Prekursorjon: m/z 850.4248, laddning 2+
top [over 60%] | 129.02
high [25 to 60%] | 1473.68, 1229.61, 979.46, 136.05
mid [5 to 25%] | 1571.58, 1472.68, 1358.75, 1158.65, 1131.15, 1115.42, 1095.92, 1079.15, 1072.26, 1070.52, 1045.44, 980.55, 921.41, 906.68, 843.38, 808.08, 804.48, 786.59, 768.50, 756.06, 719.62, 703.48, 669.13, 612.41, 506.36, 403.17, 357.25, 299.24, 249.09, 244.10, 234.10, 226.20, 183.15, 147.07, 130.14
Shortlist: {"KVNESYPNFDLFAR": 0.99}
Modified residues: none
Chemical formula: C78H114N20O23
Share of listed intensity explained: 31%
Bonds covered: 7 of 13
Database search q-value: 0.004
Protein match: Protein DEK (dek.L, Q2KHP5)
Protein positions: 365-378
Residues whose order the peaks leave open: S5-Y6, P7-N8, F9-D10, L11-R14
Peaks accounted for: y4+ = 506.36 | y6+ = 768.50 | y8+ = 979.46 | y10+ = 1229.61 | y11+ = 1358.75 | y12+ = 1472.68 | y13+ = 1571.58 | y13++ = 786.59 | b6-H2O+ = 703.48 | imm(Y) = 136.05 | y8+ iso1 = 980.55

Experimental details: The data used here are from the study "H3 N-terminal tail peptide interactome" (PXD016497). Species sampled: Xenopus laevis. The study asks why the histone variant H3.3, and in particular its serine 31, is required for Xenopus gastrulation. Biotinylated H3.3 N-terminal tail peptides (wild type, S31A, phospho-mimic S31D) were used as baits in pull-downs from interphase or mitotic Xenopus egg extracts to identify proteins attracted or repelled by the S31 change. The sample: material: egg extract; extract: biotinylated H3.3 N-terminal tail peptide pull-down, streptavidin beads. The peptides come from proteins digested with trypsin. Spectra from Orbitrap Fusion, fragmentation method HCD. Fragments were measured at unit resolution, so match them within 0.5 m/z.